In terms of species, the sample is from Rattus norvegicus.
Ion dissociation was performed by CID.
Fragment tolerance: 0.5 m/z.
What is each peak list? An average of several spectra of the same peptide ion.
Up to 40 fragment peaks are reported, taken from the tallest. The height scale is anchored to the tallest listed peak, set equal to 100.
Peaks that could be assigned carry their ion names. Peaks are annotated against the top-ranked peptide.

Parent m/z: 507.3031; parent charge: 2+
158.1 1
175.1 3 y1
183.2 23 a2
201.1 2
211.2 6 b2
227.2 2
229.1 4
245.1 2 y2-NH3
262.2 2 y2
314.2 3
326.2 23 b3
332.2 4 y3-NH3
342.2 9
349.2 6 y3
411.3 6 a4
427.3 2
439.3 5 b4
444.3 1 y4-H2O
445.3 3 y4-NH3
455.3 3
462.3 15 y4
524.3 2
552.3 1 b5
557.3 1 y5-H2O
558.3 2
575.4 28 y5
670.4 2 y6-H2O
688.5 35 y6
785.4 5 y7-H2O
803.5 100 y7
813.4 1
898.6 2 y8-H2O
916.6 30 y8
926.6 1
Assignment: PIDILLSSR
Chance of being right: 0.99
Explained intensity: 91% | Protein: Flavin-containing monooxygenase 5 (Fmo5, Q8K4C0) | Residues: 231-239 | Order not shown by the fragments: none